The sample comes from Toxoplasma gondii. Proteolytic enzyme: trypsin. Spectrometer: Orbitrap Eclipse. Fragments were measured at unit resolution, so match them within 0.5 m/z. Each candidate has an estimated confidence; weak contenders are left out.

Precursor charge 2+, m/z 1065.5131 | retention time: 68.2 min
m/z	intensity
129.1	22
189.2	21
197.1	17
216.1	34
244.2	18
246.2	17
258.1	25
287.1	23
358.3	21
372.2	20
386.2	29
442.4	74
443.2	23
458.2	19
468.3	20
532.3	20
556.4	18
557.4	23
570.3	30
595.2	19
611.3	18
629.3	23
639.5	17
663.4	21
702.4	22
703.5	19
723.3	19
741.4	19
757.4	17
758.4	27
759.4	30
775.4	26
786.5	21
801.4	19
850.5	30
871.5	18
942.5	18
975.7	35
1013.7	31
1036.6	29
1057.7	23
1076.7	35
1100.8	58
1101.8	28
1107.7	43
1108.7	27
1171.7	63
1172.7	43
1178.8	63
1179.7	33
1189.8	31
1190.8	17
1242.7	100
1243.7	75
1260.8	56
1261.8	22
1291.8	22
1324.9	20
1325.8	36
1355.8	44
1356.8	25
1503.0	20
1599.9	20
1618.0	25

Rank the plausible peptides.
STSQQNEIAASYFM[+15.9949]NPVVK
ID confidence: 99%

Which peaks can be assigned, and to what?
1242.7: y11, 1243.7: y11 13C, 442.4: y4, 1171.7: y10, 1100.8: y9, 1355.8: y12, 1172.7: y10 13C, 1013.7: y8, 850.5: y7, 386.2: b4-H2O, 1101.8: y9 13C, 758.4: b7-NH3, 775.4: b7, 1356.8: y12 13C, 258.1: b3-H2O, 629.3: b6-NH3, 443.2: y4 13C, 189.2: b2, 532.3: b5, 703.5: y6, 942.5: b9-NH3, 556.4: y5, 871.5: b8-NH3, 246.2: y2, 757.4: b7-H2O

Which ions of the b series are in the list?
b2, b5 and b7.